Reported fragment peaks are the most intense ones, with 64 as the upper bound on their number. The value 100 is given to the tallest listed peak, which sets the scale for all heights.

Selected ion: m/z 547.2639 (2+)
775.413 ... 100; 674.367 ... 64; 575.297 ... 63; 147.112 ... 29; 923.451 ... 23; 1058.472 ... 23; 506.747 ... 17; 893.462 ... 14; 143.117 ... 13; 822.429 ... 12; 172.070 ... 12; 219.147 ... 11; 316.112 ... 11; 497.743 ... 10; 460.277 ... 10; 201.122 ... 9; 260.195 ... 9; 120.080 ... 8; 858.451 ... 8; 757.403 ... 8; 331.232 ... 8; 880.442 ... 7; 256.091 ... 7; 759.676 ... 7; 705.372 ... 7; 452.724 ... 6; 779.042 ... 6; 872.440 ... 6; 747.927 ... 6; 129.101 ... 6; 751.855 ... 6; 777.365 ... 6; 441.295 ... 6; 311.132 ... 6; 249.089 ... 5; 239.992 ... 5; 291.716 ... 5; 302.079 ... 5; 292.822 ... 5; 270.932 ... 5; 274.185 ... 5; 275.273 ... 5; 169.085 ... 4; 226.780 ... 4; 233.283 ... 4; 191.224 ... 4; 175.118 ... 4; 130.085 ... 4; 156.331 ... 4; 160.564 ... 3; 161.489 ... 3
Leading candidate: GNM(ox)TVDEALK
Conf.: secure, 99%
Also possible: none close
Elemental formula: C44H76N12O18S; Error: +1.0 ppm; Share of listed intensity explained: 58%; Backbone bonds with an ion: 8 of 9; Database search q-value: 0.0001
Interpreted peaks:
129.10,y_1-18
130.09,y_1-17
147.11,y_1
172.07,b_2
201.12,internal-TV
249.09,internal-M(ox)T
260.20,y_2
302.08,b_3-17
316.11,internal-DEA
331.23,y_3
452.72,y_8-18^2
460.28,y_4
575.30,y_5
674.37,y_6
757.40,y_7-18
775.41,y_7
858.45,y_8-64

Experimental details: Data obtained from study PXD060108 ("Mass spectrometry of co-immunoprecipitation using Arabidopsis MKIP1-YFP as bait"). The sample was taken from Arabidopsis thaliana. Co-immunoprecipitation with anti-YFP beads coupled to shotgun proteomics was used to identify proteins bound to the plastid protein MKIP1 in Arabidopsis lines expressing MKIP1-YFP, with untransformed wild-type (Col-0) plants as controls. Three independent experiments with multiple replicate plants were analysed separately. Sample conditions: strain: Col-0; extract: anti-YFP co-immunoprecipitate. Enzyme: trypsin. Instrument: Q Exactive. Processing: isotope clusters collapsed and converted to charge 1; other peaks left as measured.